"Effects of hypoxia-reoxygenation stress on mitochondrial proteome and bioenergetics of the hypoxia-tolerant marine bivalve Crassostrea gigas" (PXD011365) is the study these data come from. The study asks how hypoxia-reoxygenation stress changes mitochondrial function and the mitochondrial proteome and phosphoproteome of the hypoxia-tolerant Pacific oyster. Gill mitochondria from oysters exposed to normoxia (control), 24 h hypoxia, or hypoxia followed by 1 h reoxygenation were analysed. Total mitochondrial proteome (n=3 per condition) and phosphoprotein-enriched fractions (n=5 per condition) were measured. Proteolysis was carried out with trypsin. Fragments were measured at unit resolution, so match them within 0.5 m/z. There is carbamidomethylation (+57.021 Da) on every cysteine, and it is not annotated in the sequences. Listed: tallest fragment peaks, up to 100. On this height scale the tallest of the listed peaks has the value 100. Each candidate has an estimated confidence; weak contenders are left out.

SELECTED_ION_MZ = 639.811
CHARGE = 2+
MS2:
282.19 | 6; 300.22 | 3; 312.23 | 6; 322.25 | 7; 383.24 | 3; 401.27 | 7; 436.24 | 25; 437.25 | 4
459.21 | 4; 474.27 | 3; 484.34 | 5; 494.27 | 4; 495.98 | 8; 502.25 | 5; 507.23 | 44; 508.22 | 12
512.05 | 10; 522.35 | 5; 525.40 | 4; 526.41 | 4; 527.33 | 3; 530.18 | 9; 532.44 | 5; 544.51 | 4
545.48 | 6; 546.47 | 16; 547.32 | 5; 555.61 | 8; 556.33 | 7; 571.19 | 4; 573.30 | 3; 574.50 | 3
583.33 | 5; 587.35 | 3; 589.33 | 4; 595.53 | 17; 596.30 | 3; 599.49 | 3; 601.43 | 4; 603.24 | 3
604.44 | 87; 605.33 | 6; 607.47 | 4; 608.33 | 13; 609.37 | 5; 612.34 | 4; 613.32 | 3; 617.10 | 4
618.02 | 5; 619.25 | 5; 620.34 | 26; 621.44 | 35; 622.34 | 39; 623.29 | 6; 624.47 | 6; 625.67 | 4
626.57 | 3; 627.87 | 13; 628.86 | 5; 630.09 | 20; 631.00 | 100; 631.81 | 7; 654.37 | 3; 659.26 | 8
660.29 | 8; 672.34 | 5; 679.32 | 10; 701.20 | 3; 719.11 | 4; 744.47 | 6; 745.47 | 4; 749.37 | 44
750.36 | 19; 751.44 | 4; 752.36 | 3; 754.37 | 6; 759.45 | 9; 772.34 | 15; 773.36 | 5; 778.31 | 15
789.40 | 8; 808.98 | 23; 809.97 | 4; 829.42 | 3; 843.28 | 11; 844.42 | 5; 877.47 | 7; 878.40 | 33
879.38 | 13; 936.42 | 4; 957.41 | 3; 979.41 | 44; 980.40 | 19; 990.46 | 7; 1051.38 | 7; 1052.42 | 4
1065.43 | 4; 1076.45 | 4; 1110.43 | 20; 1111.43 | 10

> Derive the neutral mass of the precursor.
With 1.00728 as the proton mass, (m/z − 1.00728) × 2 = 1277.607 Da.

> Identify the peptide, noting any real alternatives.
APMTEEIANFR (99%)

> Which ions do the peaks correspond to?
282.19 = b3-H2O | 322.25 = y2 | 383.24 = b4-H2O | 436.24 = y3 | 437.25 = y3+i | 507.23 = y4 | 508.22 = y4+i | 530.18 = b5 | 603.24 = y5-NH3 | 604.44 = y10^2 | 620.34 = y5 | 631.00 = parent-H2O^2 | 659.26 = b6 | 749.37 = y6 | 750.36 = y6+i | 754.37 = b7-H2O | 772.34 = b7 | 773.36 = b7+i | 843.28 = b8 | 844.42 = b8+i | 878.40 = y7 | 879.38 = y7+i | 957.41 = b9 | 979.41 = y8 | 980.40 = y8+i | 1110.43 = y9 | 1111.43 = y9+i

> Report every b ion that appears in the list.
b5, b6, b7, b8 and b9.

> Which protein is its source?
NAD(P) transhydrogenase, mitochondrial (CGI_10012611, K1QU53), residues 126 to 136.

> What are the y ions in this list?
y2, y3, y4, y5, y6, y7, y8, y9 and y10.

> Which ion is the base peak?
The ion parent-H2O^2 accounts for m/z 631.00: the whole peptide after loss of water.